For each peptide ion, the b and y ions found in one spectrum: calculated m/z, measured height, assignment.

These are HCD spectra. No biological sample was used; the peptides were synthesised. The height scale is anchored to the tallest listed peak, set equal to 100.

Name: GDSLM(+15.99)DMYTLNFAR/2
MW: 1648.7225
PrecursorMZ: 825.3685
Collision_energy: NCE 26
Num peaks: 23
173.056 1 b2
175.119 8 y1
246.156 14 y2
260.088 24 b3
373.172 12 b4
393.224 20 y3
507.267 44 y4
520.207 13 b5
620.352 31 y5
635.234 10 b6
639.286 16 y10++
695.828 12 y11++
721.399 79 y6
739.344 4 y12++
766.275 15 b7
884.462 100 y7
929.338 9 b8
1015.503 41 y8
1030.386 4 b9
1130.530 83 y9
1143.470 2 b10
1277.565 53 y10
1390.649 1 y11

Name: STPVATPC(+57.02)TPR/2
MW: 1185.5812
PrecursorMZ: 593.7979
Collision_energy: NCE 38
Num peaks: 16
175.119 2 y1
189.087 5 b2
272.172 8 y2
286.140 1 b3
315.655 3 y5++
366.179 2 y6++
373.219 2 y3
385.208 1 b4
456.245 1 b5
499.758 3 y9++
533.250 3 y4
630.303 66 y5
731.350 29 y6
802.388 100 y7
901.456 26 y8
998.509 18 y9

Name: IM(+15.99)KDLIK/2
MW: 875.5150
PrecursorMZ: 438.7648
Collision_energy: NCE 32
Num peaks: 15
147.113 94 y1
252.628 1 b4++
260.197 17 y2
261.127 20 b2
308.705 3 y5++
309.170 2 b5++
373.281 24 y3
382.223 67 y6++
389.222 4 b3
488.308 31 y4
504.249 34 b4
616.403 100 y5
617.333 33 b5
730.417 7 b6
763.438 57 y6

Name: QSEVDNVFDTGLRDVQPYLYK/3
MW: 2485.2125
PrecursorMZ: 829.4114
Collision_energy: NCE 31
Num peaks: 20
147.113 30 y1
216.098 28 b2
310.176 66 y2
345.140 30 b3
423.260 15 y3
444.209 7 b4
676.372 20 y11++
683.376 48 y5
726.896 46 y12++
784.409 30 y13++
811.435 13 y6
857.944 100 y14++
902.429 9 b16++
907.478 30 y15++
910.503 10 y7
964.499 55 y16++
1022.013 73 y17++
1071.547 40 y18++
1136.068 22 y19++
1179.584 25 y20++

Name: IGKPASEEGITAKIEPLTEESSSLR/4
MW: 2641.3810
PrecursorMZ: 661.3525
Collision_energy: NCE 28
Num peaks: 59
171.113 2 b2
175.119 11 y1
231.637 1 y4++
275.153 3 y5++
288.203 7 y2
299.208 13 b3
339.674 1 y6++
342.190 2 b7++
375.235 19 y3
396.261 2 b4
404.196 3 y7++
406.711 6 b8++
435.222 10 b9++
454.720 12 y8++
462.267 40 y4
467.298 4 b5
491.764 7 b10++
508.947 4 b15+++
541.298 9 b16+++
542.288 9 b11++
549.299 100 y5
554.330 3 b6
559.788 6 y10++
577.806 2 b12++
612.675 4 b18+++
624.309 1 y11++
641.854 4 b13++
678.342 85 y6
683.372 7 b7
698.396 7 b14++
727.714 1 b21+++
744.899 3 y13++
762.917 71 b15++
780.417 5 y14++
782.067 3 y22+++
807.384 54 y7
811.443 17 b16++
812.415 15 b8
823.430 2 b24+++
830.941 16 y15++
843.773 2 y24+++
867.985 41 b17++
869.436 29 b9
887.483 3 y16++
908.432 46 y8
915.994 5 y17++
918.509 16 b18++
980.515 2 y18++
982.520 13 b10
983.031 11 b19++
1021.516 2 y9
1047.552 2 b20++
1083.568 3 b11
1118.569 8 y10
1154.605 6 b12
1247.611 3 y11
1282.700 1 b13
1360.695 2 y12
1524.827 1 b15

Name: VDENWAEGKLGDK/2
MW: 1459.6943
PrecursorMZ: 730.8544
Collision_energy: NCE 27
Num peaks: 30
147.113 15 y1
215.103 24 b2
262.140 5 y2
319.161 22 y3
344.145 12 b3
432.245 22 y4
458.188 21 b4
502.264 5 y9++
515.235 1 b9++
559.285 24 y10++
560.340 4 y5
600.288 2 b11++
617.362 40 y6
623.807 76 y11++
644.267 18 b5
657.802 1 b12++
681.320 49 y12++
715.305 7 b6
746.404 42 y7
817.441 100 y8
844.347 4 b7
901.369 1 b8
1003.521 43 y9
1029.464 3 b9
1117.564 19 y10
1142.548 8 b10
1199.569 3 b11
1246.606 8 y11
1314.596 8 b12
1361.633 4 y12

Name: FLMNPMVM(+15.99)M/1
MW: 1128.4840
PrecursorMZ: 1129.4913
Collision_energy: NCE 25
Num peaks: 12
261.160 3 b2
297.094 7 y2
396.162 9 y3
506.243 9 b4
527.203 2 y4
603.296 7 b5
624.255 100 y5
734.336 14 b6
738.298 17 y6
833.405 26 b7
869.339 4 y7
980.440 15 b8

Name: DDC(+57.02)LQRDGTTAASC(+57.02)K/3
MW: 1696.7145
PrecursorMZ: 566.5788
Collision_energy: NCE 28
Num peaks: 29
147.113 7 y1
231.061 29 b2
268.628 4 y5++
307.143 11 y2
319.152 15 y6++
391.092 50 b3
394.175 24 y3
394.671 6 b6++
452.185 2 b7++
465.213 55 y4
480.696 5 b8++
504.176 8 b4
531.219 6 b9++
533.751 51 y10++
536.250 60 y5
581.743 4 b10++
597.780 100 y11++
632.234 3 b5
637.297 55 y6
654.322 92 y12++
734.338 80 y13++
738.345 7 y7
788.336 10 b6
791.851 3 y14++
795.367 8 y8
903.362 3 b7
910.393 7 y9
960.384 10 b8
1061.432 11 b9

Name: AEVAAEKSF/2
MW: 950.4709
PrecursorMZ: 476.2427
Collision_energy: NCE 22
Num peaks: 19
166.086 11 y1
201.087 93 b2
253.118 6 y2
300.155 40 b3
326.669 1 y6++
371.193 18 b4
376.203 40 y7++
381.213 8 y3
393.703 1 b8++
440.724 3 y8++
442.230 6 b5
510.256 16 y4
571.272 4 b6
581.293 50 y5
652.330 100 y6
699.367 3 b7
751.398 78 y7
786.399 9 b8
880.441 2 y8